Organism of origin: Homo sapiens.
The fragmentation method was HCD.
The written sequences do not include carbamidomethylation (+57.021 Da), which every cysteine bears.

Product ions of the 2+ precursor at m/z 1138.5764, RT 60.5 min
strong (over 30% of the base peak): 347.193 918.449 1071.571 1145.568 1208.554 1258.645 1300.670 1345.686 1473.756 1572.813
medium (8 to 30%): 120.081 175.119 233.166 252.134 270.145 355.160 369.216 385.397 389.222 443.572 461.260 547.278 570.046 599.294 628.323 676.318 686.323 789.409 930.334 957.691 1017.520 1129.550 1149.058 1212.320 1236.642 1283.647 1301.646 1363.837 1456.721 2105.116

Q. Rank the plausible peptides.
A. LSSVADMVQSIQVELEAEAEK - 0.99

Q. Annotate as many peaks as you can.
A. 270.145 b3-H2O; 347.193 y3; 369.216 b4-H2O; 547.278 y5; 676.318 y6; 686.323 b7-H2O; 789.409 y7; 918.449 y8; 1017.520 y9; 1129.550 p-H2O++; 1145.568 y10; 1258.645 y11; 1345.686 y12; 1456.721 y13-NH3; 1473.756 y13; 1572.813 y14

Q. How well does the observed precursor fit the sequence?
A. Against the calculated m/z of 1138.5699, the error is +5.7 ppm.

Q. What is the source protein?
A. DCC-interacting protein 13-beta (APPL2, Q8NEU8), residues 226 to 246.

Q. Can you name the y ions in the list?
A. y3, y5, y6, y7, y8, y9, y10, y11, y12, y13 and y14.

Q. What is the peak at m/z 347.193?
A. m/z 347.193 is labelled y3, which refers to the last 3 residues (AEK), charge 1+.